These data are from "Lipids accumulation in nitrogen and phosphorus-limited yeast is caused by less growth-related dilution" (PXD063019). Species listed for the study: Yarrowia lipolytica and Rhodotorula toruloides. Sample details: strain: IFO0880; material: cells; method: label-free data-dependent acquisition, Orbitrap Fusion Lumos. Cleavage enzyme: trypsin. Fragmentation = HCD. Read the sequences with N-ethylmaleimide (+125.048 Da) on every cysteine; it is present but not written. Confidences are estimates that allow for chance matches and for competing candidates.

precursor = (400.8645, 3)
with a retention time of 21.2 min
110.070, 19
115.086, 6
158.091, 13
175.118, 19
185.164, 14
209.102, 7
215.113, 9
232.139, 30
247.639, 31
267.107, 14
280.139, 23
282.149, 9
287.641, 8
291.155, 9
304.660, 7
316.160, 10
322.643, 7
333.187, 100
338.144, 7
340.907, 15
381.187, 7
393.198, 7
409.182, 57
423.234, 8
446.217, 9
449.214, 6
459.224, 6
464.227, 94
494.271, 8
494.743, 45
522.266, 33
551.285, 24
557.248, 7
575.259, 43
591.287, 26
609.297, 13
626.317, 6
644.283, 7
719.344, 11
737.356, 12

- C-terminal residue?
  Arginine (R)

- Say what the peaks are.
  175.118 -> y1 +R, 232.139 -> y2 +G, 333.187 -> y3 +T, 464.227 -> y4 +M, 280.139 -> b3 +AAH, 409.182 -> b4 +E, 522.266 -> b5 +I, 609.297 -> b6 +S, 737.356 -> b7 +Q, 158.091 -> y1-NH3, 215.113 -> y2-NH3, 316.160 -> y3-NH3, 446.217 -> y4-H2O, 575.259 -> y5-NH3, 287.641 -> y5-H2O++, 591.287 -> b6-H2O, 719.344 -> b7-H2O, 115.086 -> a2, 381.187 -> a4, 494.271 -> a5, 209.102 -> AH internal, 267.107 -> HE internal, 338.144 -> AHE internal, 110.070 -> imm. H

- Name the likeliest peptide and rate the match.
  AAHEISQMTGR
Confidence: 0.99

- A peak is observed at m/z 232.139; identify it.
  m/z 232.139 is labelled y2, which refers to the last 2 residues (GR), charge 1+.

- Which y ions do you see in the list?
  y1, y2, y3 and y4.

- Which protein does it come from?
  Uncharacterized protein (FGENESH: predicted gene_1.249, A0A0K3C6B4, Rhodotorula toruloides), residues 192 to 202; it is shared, with other genes numbering 1.

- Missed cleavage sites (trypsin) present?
  Zero missed sites.